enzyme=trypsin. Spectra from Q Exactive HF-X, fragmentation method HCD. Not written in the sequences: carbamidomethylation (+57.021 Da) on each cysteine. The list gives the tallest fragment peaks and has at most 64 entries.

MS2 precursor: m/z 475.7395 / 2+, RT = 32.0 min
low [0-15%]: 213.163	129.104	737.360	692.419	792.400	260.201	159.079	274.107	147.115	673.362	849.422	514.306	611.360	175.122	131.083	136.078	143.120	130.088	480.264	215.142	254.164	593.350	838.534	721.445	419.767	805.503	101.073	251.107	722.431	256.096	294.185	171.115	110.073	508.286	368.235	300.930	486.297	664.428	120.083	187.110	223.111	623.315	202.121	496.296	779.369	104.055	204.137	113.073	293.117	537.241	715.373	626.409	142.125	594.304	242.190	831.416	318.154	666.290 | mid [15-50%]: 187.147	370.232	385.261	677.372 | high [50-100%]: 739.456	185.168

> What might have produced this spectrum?
TGDYEPIR
Estimated probability: 0.99
Other contenders: none close

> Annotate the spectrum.
175.122	y1
385.261	y3
514.306	y4
677.372	y5
792.400	y6
849.422	y7
159.079	b2
274.107	b3
368.235	y3-17
496.296	y4-18
831.416	y7-18
256.096	b3-18
131.083	a2
136.078	Imm-Y